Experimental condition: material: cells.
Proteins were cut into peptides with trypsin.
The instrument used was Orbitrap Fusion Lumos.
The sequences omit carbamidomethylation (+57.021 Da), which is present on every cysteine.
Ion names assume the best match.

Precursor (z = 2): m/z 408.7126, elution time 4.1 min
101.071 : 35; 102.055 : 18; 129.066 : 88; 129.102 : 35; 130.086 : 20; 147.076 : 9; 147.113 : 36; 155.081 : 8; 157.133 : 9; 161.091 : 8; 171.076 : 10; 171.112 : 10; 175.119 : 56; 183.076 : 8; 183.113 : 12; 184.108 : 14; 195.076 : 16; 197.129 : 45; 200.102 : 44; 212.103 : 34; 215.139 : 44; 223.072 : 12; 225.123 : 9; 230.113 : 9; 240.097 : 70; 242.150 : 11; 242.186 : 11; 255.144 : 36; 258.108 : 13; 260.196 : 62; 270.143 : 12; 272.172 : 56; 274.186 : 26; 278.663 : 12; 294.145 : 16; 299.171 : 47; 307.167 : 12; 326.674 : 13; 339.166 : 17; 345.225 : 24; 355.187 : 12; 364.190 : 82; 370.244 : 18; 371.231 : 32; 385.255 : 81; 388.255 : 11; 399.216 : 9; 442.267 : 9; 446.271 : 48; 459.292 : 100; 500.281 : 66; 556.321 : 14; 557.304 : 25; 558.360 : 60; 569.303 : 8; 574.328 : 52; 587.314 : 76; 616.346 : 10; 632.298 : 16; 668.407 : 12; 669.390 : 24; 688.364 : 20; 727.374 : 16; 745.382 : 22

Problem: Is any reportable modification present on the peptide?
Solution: Negative.

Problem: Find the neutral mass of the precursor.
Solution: 815.411 Da, calculated as (m/z − 1.00728) × 2.

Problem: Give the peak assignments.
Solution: y1 175.119 | y2 272.172 | y3 385.255 | y4 500.281 | y5 587.314 | y6 688.364 | y7 745.382 | b2 129.066 | b3 230.113 | y2-NH3 255.144 | y5-H2O 569.303 | y7-H2O 727.374 | y7-H2O 2+ 364.190 | b3-H2O 212.103 | a2 101.071

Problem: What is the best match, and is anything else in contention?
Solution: AGTSDLPR
Posterior probability: 0.99
Alternatives: none

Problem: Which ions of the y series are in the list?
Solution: y1, y2, y3, y4, y5, y6 and y7.

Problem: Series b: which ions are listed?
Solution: b2 and b3.

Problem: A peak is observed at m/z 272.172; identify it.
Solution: You are looking at y2 at m/z 272.172, which corresponds to the last 2 residues (PR), charge 1+.

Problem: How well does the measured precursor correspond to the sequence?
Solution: Expected m/z 408.7141; deviation -3.8 ppm.